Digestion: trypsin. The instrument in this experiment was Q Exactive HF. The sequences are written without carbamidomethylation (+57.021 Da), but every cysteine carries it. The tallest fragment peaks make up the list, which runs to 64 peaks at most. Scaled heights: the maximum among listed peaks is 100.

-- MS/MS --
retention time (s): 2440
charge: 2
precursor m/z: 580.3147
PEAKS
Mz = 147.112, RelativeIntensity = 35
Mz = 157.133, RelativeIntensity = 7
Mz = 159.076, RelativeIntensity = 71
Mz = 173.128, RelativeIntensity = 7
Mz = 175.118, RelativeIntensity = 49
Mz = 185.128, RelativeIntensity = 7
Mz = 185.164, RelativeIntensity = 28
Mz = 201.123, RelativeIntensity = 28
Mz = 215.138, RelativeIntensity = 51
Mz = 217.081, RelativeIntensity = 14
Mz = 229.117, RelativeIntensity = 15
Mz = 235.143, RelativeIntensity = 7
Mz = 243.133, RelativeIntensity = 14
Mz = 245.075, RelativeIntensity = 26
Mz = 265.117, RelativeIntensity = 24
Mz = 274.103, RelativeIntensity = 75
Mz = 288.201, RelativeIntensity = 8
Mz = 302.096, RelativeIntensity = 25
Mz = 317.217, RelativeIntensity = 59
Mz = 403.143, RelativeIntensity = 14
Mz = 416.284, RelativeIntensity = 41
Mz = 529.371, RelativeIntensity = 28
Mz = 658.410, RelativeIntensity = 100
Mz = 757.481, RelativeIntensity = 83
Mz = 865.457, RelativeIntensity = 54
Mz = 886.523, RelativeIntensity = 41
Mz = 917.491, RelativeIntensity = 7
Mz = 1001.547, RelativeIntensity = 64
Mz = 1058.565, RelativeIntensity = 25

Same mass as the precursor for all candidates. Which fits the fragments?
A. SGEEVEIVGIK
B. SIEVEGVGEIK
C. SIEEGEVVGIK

A: SGEEVEIVGIK. Matched b and y ion counts: 9 for A, 2 for B and 4 for C.

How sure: 99%
Explained peaks:
m/z 147.112: y1
m/z 201.123: int EV-28
m/z 215.138: int EI-28
m/z 229.117: int EV
m/z 243.133: int EI
m/z 274.103: b3
m/z 317.217: y3
m/z 403.143: b4
m/z 416.284: y4
m/z 529.371: y5
m/z 658.410: y6
m/z 757.481: y7
m/z 886.523: y8